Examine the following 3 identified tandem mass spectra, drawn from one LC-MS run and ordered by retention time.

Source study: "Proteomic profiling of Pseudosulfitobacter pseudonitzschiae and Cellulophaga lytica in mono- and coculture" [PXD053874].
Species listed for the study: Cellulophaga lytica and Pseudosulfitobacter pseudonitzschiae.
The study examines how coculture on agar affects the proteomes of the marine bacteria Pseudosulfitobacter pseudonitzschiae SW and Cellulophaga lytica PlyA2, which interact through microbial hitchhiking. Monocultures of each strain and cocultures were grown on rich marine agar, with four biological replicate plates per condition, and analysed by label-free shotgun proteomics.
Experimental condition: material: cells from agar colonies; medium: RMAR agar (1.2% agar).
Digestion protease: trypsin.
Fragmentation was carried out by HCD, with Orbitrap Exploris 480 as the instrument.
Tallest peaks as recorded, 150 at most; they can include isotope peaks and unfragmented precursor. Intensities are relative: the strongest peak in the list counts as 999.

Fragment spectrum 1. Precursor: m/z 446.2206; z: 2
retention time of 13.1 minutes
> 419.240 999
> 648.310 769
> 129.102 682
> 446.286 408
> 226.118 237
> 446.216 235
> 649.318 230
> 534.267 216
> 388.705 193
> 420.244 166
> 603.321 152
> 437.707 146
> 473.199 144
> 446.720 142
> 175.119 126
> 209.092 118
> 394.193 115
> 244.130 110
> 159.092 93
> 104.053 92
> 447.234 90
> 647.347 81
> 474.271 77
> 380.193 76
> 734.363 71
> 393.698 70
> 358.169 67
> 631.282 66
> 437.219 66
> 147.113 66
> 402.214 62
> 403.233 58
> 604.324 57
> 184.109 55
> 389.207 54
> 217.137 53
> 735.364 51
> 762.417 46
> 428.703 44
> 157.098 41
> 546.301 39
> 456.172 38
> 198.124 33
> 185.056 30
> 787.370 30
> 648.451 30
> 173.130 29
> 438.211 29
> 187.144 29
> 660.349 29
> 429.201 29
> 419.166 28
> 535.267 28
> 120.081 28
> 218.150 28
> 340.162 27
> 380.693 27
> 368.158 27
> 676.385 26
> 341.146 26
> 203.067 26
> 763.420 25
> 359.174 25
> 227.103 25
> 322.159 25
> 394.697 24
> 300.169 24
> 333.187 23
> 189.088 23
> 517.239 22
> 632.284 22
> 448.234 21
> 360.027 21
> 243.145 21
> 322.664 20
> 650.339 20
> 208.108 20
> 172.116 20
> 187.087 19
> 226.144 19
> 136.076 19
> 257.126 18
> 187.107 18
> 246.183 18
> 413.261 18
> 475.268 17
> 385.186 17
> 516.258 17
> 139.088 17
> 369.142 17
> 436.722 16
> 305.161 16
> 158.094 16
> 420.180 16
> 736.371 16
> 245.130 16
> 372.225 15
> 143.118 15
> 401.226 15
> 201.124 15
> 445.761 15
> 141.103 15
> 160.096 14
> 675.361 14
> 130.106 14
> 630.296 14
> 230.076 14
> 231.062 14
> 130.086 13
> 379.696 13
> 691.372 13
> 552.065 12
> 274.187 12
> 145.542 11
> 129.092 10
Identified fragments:
175.119,y1+
419.240,y3+
534.267,y4+
648.310,y5+
388.705,y6++
244.130,b2+
358.169,b3+
473.199,b4+
158.094,y1-NH3+
305.161,y2-NH3+
402.214,y3-NH3+
516.258,y4-H2O+
517.239,y4-NH3+
630.296,y5-H2O+
631.282,y5-NH3+
380.193,y6-NH3++
226.118,b2-H2O+
227.103,b2-NH3+
340.162,b3-H2O+
341.146,b3-NH3+
456.172,b4-NH3+
437.219,precursor-H2O++
437.707,precursor-NH3++
446.216,precursor++
230.076,int ND
243.145,int KN
245.130,int PF
120.081,immonium F
359.174,b3+ isotope
380.693,y6-NH3++ isotope
389.207,y6++ isotope
420.244,y3+ isotope
438.211,precursor-NH3++ isotope
446.720,precursor++ isotope
535.267,y4+ isotope
632.284,y5-NH3+ isotope
649.318,y5+ isotope
Candidate: DKNDPFR [0.99]
Elemental formula: C38H58N12O13
Error: +2.3 ppm
Cleavages seen: 5 of 6

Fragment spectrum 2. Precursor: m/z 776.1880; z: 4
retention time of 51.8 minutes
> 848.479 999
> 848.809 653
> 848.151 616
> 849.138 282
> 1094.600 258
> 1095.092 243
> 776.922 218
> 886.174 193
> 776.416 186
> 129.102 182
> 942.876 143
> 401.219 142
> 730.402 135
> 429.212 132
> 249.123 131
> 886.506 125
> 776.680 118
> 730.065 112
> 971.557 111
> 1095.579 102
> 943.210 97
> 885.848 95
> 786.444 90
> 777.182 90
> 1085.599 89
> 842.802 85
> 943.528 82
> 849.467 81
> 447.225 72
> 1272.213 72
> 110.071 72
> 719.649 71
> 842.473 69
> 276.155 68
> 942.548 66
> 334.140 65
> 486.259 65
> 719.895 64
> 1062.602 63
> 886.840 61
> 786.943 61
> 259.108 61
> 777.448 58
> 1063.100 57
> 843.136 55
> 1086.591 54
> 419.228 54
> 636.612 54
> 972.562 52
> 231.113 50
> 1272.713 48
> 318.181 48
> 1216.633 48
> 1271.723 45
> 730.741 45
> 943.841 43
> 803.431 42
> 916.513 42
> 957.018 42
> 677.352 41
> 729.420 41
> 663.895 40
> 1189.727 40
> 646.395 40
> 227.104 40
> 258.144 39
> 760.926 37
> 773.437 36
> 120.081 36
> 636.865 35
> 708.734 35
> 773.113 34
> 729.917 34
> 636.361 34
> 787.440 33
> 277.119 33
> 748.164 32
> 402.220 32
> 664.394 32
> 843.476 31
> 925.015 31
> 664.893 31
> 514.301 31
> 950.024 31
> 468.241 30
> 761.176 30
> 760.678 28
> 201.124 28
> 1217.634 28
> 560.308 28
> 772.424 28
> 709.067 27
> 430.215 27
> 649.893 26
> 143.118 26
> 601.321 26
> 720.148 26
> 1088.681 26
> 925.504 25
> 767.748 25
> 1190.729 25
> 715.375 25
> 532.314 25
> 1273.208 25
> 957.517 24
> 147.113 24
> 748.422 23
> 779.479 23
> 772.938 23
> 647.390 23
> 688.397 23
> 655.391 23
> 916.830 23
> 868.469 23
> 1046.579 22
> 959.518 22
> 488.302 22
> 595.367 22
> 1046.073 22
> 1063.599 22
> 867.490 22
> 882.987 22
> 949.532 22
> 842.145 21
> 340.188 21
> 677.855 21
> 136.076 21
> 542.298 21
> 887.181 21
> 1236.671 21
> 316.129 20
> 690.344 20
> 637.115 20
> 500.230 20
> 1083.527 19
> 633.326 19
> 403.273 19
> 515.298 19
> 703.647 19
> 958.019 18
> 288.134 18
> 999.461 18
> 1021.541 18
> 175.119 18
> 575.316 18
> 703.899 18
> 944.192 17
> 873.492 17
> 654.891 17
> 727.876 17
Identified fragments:
175.119,y1+
646.395,y5+
971.557,y8+
1085.599,y9+
1216.633,y10+
677.352,y11++
727.876,y12++
1271.723,y22++
848.151,y22+++
885.848,y23+++
942.548,y25+++
277.119,b2+
334.140,b3+
447.225,b4+
560.308,b5+
873.492,y15-H2O++
259.108,b2-H2O+
316.129,b3-H2O+
429.212,b4-H2O+
542.298,b5-H2O+
249.123,a2+
419.228,a4+
532.314,a5+
318.181,int FGL
340.188,int IPE
486.259,int LDEK
110.071,immonium H
120.081,immonium F
430.215,b4-H2O+ isotope
677.855,y11++ isotope
848.479,y22+++ isotope
848.809,y22+++ 2nd isotope
849.138,y22+++ 3rd isotope
942.876,y25+++ isotope
943.210,y25+++ 2nd isotope
972.562,y8+ isotope
1217.634,y10+ isotope
Candidate: EFGLIPEIIGRLPVLTHMNPLDEKTLR [0.90]
Elemental formula: C141H233N37O39S
Error: +3.9 ppm
Cleavages seen: 11 of 26
Protein: ATP-dependent Clp protease ATP-binding subunit ClpX (clpX, F0RD58)
Protein positions: 290-316
Species: Cellulophaga lytica

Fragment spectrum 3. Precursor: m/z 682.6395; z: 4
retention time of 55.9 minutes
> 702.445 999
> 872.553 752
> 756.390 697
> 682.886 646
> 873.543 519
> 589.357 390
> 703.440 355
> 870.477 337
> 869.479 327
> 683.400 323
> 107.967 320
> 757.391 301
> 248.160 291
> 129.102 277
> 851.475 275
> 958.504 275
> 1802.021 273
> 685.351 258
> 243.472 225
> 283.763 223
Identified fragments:
248.160,y2+
589.357,y5+
702.445,y6+
872.553,y8+
685.351,b7+
756.390,b8+
869.479,b9+
129.102,y1-H2O+
851.475,b9-H2O+
757.391,b8+ isotope
870.477,b9+ isotope
Candidate: LAKGEADAILFKAQAEAQGILEVLTK [0.90]
Elemental formula: C123H207N31O38
Error: +2.6 ppm
Cleavages seen: 7 of 25
Protein: Band 7 protein (Celly_1033, F0REQ7)
Protein positions: 335-360
Species: Cellulophaga lytica